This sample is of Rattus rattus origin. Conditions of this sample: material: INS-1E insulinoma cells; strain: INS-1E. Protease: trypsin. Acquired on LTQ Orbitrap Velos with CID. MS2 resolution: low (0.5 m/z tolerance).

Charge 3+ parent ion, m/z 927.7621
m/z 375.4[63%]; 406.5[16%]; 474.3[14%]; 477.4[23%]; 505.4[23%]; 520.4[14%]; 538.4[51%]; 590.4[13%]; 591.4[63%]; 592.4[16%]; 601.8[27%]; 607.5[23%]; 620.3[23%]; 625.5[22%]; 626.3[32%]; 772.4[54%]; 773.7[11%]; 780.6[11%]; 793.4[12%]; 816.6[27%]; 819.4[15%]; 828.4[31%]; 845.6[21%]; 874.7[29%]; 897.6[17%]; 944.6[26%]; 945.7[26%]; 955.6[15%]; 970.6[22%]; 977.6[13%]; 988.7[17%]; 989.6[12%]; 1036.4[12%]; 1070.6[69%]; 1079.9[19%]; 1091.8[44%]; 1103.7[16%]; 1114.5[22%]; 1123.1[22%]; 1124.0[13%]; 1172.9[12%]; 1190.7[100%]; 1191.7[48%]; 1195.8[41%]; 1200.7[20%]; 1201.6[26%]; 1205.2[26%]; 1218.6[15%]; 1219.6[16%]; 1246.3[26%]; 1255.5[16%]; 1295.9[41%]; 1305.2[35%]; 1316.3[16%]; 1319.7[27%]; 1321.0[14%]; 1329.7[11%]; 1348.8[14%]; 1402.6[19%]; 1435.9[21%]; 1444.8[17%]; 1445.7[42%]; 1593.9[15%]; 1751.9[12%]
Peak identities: y3 = 375.4, b1 = 406.5, b2 = 477.4, y4-H2O = 520.4, y4 = 538.4, b3 = 591.4, b3 13C = 592.4, y5-H2O = 607.5, y5 = 625.5, y6 = 772.4, b11-H2O++ = 773.7, b5 = 816.6, b13++ = 897.6, b6 = 944.6, y8-H2O = 970.6, y8 = 988.7, y8 13C = 989.6, b7 = 1091.8, y9 = 1103.7, b8-H2O = 1172.9, b8 = 1190.7, b8 13C = 1191.7, y10-NH3 = 1201.6, y10 = 1218.6, b9 = 1319.7
Call: [iTRAQ8plex]-TANPQQFVEDEDDDTFSYTVR
Confidence: 0.99
Precursor error: -2.7 ppm | Share of listed intensity explained: 47% | Bond coverage: 15 of 20 | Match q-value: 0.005 | Observed mass: 2780.264 Da | Termini: one end was not made by the enzyme